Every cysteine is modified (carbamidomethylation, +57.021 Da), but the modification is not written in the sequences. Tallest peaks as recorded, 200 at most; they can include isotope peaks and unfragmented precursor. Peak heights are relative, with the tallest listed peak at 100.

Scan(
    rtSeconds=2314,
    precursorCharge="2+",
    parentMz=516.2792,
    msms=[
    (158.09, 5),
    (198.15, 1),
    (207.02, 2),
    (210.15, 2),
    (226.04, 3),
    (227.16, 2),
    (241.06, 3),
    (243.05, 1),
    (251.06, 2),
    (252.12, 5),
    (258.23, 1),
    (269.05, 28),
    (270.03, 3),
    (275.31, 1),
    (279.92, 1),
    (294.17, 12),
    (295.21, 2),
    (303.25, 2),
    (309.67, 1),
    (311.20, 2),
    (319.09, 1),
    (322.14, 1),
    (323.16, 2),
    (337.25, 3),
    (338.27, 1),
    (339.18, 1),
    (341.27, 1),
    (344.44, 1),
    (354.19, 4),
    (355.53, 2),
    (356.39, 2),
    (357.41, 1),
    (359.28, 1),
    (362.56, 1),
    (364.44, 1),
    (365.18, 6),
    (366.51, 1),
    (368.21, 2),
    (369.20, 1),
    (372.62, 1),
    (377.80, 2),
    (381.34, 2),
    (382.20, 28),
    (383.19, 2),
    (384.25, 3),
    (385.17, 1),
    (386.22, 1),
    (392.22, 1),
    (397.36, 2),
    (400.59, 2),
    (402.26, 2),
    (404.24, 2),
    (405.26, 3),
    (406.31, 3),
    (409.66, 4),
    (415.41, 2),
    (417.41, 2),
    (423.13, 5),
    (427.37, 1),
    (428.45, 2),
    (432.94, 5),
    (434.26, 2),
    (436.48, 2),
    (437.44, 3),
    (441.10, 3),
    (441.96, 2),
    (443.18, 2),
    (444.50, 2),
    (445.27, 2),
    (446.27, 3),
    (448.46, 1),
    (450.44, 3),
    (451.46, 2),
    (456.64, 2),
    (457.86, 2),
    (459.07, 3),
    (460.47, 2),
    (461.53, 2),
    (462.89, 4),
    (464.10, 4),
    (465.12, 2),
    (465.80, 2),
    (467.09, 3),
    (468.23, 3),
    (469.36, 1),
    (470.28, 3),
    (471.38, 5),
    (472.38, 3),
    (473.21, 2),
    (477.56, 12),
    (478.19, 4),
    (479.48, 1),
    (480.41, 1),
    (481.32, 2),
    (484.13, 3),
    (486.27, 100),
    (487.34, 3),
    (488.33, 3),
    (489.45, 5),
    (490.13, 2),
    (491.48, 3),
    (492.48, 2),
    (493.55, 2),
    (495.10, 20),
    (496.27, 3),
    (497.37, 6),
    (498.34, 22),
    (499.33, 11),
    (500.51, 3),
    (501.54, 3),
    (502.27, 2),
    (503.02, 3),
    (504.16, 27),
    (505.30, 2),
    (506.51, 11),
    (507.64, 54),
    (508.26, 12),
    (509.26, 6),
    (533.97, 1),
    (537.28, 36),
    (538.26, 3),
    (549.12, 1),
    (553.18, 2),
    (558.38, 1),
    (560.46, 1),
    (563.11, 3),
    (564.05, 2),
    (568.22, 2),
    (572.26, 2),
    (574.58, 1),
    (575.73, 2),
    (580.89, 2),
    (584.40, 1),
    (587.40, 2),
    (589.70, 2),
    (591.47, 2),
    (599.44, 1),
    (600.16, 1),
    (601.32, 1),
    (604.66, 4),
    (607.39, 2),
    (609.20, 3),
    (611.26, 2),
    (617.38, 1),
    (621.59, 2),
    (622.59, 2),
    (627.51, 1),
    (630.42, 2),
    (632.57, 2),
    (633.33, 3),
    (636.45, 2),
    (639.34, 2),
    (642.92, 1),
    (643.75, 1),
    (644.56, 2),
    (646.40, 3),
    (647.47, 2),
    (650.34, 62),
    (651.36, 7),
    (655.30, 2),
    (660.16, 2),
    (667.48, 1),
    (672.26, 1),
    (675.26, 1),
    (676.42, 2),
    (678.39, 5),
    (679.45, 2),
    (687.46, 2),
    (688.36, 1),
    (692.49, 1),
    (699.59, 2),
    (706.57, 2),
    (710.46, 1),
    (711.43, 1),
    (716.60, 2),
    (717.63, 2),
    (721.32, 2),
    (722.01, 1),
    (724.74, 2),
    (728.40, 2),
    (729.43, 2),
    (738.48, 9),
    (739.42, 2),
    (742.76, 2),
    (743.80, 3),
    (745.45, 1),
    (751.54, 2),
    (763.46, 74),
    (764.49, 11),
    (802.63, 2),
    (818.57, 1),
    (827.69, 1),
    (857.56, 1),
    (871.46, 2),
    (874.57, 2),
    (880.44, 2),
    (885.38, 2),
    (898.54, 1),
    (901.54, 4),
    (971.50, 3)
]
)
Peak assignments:
y2 +FK 294.17
y3 +E 423.13
y4 +N 537.28
y5 +I 650.34
y6 +L 763.46
b2 +(+26)-NQ 269.05
b3 +L 382.20
b6 +INE 738.48
b7 +F 885.38
y5-NH3 633.33
b2-NH3 252.12
b3-NH3 365.18
b6-NH3 721.32
a3 354.19
p-H2O 2+ 507.64
p-NH3 2+ 508.26
b3 isotope 383.19
y4 isotope 538.26
y5 isotope 651.36
b6 isotope 739.42
y6 isotope 764.49
Peptide call: (+26)-NQLINEFK
Match confidence: probable, 85%
Modified residues: an acetaldehyde adduct on the N-terminus; Theoretical neutral mass: 1030.5447 Da; Precursor mass error: -0.9 ppm; Intensity explained: 39%; Bond coverage: 6 of 7; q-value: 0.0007; Protein match: Small ribosomal subunit protein uS15 (rpsO, P21473); Position in protein: 9-16; Protein's organism: Bacillus subtilis; Neutral mass: 1030.544 Da

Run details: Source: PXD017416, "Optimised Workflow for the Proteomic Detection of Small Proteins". The sample under study is from Bacillus subtilis subsp. subtilis str. 168. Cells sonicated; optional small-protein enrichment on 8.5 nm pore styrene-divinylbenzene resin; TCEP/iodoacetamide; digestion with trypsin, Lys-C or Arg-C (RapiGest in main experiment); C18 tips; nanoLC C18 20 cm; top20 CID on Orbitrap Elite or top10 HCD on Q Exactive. Conditions of this sample: strain: 168 trp+; material: cells (intracellular proteins); extract: Lys-C digest; method: LTQ Orbitrap Elite, CID. The protein sample was treated with trypsin for digestion. The fragments were produced by CID. Fragments were measured at unit resolution, so match them within 0.5 m/z.